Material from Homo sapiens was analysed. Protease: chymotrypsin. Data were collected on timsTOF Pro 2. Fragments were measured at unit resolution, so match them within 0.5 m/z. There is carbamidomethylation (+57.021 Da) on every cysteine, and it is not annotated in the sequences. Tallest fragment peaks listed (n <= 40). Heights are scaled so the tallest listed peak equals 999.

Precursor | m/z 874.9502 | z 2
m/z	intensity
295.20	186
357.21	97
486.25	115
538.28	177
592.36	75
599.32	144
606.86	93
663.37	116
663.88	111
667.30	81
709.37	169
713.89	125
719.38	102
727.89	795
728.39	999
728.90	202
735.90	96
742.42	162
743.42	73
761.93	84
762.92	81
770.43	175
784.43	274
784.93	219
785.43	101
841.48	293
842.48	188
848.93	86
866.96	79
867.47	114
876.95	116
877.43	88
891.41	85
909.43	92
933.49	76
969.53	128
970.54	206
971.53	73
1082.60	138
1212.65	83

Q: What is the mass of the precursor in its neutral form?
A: It is 1747.886 Da, since (m/z − 1.00728) × 2 gives that value.

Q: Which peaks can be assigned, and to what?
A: y2 295.20, y4 538.28, b11 2+ 663.37, y5 667.30, b12 2+ 727.89, b6 742.42, b6 isotope 743.42, b13 2+ 784.43, b7 841.48, b7 isotope 842.48, y7-NH3 891.41, b8 969.53, b9 1082.60

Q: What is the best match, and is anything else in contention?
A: EIERTIVQLENEIY (99%)

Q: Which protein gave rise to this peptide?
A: Pre-mRNA-splicing factor SPF27 (BCAS2, O75934), residues 194 to 207.

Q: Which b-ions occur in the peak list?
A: b6, b7, b8, b9, b11, b12 and b13.

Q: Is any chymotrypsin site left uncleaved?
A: 1, located after L9.